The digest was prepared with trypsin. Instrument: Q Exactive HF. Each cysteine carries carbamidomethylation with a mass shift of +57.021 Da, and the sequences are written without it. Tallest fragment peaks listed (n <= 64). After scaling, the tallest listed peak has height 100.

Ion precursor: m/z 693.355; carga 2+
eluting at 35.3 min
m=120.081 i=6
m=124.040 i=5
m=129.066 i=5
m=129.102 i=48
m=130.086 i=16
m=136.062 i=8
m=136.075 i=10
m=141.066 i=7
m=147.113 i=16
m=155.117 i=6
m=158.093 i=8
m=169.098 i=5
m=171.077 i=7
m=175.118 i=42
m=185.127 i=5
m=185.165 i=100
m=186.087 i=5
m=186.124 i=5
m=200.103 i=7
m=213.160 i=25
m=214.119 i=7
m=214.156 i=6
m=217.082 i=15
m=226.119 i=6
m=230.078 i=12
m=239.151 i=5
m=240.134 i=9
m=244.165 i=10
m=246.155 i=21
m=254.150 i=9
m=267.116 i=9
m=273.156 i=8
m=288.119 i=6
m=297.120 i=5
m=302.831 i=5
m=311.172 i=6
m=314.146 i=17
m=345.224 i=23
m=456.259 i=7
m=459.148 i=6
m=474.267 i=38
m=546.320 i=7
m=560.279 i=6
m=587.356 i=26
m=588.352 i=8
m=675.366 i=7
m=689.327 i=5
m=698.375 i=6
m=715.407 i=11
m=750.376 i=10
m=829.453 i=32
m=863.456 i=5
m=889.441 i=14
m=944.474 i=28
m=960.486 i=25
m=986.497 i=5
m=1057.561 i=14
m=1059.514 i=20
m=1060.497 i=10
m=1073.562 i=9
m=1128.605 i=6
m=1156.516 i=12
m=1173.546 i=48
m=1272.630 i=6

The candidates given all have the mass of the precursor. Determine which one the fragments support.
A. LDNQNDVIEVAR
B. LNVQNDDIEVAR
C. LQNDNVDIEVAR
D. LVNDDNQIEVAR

Which one? D, LVNDDNQIEVAR. b and y ions with a match: 6 for A, 7 for B, 6 for C and 12 for D.

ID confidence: confident, 99%
Marked peaks: y1-NH3 (158.093) | y1 (175.118) | a2 (185.165) | int. VN-CO (186.124) | b2 (213.160) | int. VN (214.119) | int. ND (230.078) | y2 (246.155) | y3 (345.224) | y4-H2O (456.259) | int. NDDN (459.148) | y4 (474.267) | y5 (587.356) | y6-NH3 (698.375) | y6 (715.407) | y7 (829.453) | y8 (944.474) | y9 (1059.514) | y10-NH3 (1156.516) | y10 (1173.546) | y11 (1272.630)